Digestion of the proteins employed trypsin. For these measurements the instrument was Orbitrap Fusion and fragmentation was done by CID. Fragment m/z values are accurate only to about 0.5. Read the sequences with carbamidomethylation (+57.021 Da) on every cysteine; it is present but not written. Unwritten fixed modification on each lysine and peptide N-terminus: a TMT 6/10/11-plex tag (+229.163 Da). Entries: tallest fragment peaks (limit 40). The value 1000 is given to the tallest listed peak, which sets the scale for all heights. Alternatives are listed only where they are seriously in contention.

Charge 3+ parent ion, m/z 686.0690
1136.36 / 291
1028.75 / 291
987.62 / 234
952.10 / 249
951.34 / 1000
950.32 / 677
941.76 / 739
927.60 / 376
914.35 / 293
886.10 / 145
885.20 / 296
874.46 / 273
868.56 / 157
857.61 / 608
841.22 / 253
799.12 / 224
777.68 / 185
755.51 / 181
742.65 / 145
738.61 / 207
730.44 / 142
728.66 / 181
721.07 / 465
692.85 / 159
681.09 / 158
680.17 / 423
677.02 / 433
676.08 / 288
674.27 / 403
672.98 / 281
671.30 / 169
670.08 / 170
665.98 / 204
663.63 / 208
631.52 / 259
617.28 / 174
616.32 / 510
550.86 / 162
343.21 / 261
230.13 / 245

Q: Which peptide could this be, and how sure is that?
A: LCQVSGLLALRPGSSLR
Est. probability: 99%

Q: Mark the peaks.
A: b1 (343.21); b8++ (550.86); y6 (616.32); y6 iso1 (617.28); b3 (631.52); precursor-H2O+++ (680.17); b11++ (721.07); b4 (730.44); y15++ (777.68); y16++ (857.61); b6 (874.46); b15++ (885.20); b16++ (941.76); b7 (987.62)

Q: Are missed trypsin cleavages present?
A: Zero missed sites.

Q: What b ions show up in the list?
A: b1, b3, b4, b6, b7, b8, b11, b15 and b16.

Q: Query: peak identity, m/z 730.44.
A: At m/z 730.44 the ion is b4, which denotes the first 4 residues (LCQV), charge 1+.

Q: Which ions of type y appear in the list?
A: y6, y15 and y16.